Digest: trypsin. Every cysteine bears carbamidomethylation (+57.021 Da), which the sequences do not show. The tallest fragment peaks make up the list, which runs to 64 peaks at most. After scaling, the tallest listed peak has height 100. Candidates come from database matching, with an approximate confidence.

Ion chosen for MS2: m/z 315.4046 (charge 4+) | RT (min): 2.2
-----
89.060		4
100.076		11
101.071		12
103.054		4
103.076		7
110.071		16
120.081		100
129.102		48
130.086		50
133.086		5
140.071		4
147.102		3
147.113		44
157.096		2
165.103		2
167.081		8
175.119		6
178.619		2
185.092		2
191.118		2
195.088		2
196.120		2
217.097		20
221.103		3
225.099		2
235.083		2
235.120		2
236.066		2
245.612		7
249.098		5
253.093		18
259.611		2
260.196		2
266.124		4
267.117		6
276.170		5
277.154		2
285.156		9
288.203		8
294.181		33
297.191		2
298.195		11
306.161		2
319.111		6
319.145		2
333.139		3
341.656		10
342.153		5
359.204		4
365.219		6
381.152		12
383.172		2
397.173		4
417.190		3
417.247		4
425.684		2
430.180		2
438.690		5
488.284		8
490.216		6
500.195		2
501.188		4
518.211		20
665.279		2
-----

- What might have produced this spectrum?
  DHQHFQTAFK (prob. 99%)

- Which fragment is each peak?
  147.113 [y1], 294.181 [y2], 365.219 [y3], 253.093 [b2], 381.152 [b3], 518.211 [b4], 259.611 [b4++], 665.279 [b5], 397.173 [b6++], 129.102 [y1-H2O], 130.086 [y1-NH3], 276.170 [y2-H2O], 277.154 [y2-NH3], 235.083 [b2-H2O], 501.188 [b4-NH3], 438.690 [b7-H2O++], 225.099 [a2], 490.216 [a4], 266.124 [HQ internal], 101.071 [Q immonium], 110.071 [H immonium], 120.081 [F immonium]

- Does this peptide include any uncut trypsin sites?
  The peptide contains none.

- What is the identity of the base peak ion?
  m/z: 120.081 | Ion: F immonium | Description: the immonium ion of phenylalanine

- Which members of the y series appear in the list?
  y1, y2 and y3.

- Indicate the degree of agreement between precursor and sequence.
  Theory gives m/z 315.4045; the error is then +0.2 ppm.